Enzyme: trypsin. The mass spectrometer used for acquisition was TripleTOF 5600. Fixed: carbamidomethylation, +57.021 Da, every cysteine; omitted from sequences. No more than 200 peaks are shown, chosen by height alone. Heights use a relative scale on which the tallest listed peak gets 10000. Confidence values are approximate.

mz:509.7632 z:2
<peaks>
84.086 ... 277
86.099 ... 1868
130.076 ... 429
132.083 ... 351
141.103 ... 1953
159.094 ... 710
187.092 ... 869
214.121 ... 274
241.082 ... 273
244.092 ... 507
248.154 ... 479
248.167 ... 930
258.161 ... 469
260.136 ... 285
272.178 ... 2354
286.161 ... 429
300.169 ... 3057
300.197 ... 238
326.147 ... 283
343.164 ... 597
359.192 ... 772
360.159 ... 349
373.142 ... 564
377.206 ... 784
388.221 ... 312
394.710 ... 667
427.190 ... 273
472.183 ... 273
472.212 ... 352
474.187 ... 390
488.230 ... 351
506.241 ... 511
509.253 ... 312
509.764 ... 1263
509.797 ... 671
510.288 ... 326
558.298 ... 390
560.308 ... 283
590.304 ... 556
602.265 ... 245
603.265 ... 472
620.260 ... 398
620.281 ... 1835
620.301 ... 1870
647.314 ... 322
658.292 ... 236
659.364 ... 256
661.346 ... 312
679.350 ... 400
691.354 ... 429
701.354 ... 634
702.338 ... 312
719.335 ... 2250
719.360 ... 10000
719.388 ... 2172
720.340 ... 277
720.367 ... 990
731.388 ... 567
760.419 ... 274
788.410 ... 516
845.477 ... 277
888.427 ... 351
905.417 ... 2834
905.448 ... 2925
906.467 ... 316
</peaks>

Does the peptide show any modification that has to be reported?
Modifications to report: none.

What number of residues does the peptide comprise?
Length: 8 residues.

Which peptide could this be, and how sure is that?
IWVNEETK - secure, 99%

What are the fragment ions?
86.099: immonium L/I
159.094: immonium W
244.092: internal NE
272.178: a2
300.169: b2
343.164: internal VNE
359.192: y3-H2O
377.206: y3
488.230: y4-H2O
506.241: y4
509.764: parent^2
603.265: y5-NH3
620.281: y5
701.354: y6-H2O
702.338: y6-NH3
719.360: y6
720.367: y6 isotope
888.427: y7-NH3
905.448: y7